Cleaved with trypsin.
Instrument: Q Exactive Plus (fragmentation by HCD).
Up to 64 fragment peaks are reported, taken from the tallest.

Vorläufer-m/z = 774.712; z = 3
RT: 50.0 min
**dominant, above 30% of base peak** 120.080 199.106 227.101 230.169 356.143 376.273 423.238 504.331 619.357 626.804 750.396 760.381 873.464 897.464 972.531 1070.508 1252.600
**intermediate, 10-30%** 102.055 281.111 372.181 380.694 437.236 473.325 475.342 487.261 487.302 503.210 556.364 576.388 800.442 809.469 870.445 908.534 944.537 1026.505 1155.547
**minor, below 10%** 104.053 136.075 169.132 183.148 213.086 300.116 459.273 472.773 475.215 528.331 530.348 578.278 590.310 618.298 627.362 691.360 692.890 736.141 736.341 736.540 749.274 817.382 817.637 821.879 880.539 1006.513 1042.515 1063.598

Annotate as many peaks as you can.
  376.273 y1
  504.331 y2
  619.357 y3
  750.396 y4
  897.464 y5
  1026.505 y6
  1155.547 y7
  1252.600 y8
  626.804 y8^2
  578.278 b3
  691.360 b4
  1070.508 b7
  487.302 y2-NH3
  627.362 b4-CH4SO
  760.381 b5-H3PO4
  873.464 b6-H3PO4
  972.531 b7-H3PO4
  1006.513 b7-CH4SO
  1042.515 a7
  199.106 int(PE-CO)
  227.101 int(PE)
  356.143 int(PEE)
  503.210 int(PEEF)
  749.274 int(PEEFMD)
  102.055 E immonium
  104.053 M immonium
  120.080 F immonium
  230.169 whole tag

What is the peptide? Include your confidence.
[TMT6plex]-M[Oxidation]SNLS[Phospho]LVPEEFMDQK[TMT6plex] - high

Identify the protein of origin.
Sulfotransferase (sult2st2, A0EXC5), residues 230 to 244.

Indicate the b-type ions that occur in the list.
b3, b4 and b7.

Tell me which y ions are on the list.
y1, y2, y3, y4, y5, y6, y7 and y8.